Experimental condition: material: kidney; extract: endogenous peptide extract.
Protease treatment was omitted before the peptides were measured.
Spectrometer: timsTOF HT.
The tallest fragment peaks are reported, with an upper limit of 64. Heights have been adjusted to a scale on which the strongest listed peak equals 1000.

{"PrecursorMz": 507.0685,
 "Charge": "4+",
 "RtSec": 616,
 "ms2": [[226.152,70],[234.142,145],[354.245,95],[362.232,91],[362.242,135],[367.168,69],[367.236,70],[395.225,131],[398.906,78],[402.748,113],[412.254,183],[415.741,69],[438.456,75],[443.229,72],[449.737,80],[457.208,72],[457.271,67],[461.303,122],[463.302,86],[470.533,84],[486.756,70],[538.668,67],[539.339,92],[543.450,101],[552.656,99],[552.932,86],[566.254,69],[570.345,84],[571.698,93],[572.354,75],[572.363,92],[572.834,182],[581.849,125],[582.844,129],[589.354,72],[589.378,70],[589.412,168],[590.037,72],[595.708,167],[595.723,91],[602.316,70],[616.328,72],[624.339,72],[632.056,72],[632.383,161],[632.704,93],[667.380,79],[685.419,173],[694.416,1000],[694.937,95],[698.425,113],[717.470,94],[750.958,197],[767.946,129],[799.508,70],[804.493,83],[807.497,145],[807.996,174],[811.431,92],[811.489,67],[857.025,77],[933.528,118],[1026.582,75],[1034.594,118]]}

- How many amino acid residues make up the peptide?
  Residue count: 18.

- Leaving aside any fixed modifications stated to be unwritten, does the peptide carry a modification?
  No modifications to list.

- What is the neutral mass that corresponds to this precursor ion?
  Applying (m/z − 1.00728) × 4 yields 2024.245 Da.

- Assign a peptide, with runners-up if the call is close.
  IQAVLLPKKTESQKVKSK
Match probability: 99%

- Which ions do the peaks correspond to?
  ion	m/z
y2	234.142
y3	362.242
b4-NH3	395.225
y7^2	402.748
b4	412.254
y4	461.303
y14^3	538.668
y15^3	571.698
y10-H2O^2	572.834
y10^2	581.849
y5	589.412
y12-H2O^2	685.419
y12^2	694.416
y6	717.470
y13^2	750.958
y7	804.493
y14^2	807.497
y14^2+i	807.996
y15^2	857.025
y8	933.528
y9	1034.594

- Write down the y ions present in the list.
  y2, y3, y4, y5, y6, y7, y8, y9, y10, y12, y13, y14 and y15.

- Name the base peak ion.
  Ion y12^2 is the peak at m/z 694.416: the last 12 residues (PKKTESQKVKSK), charge 2+.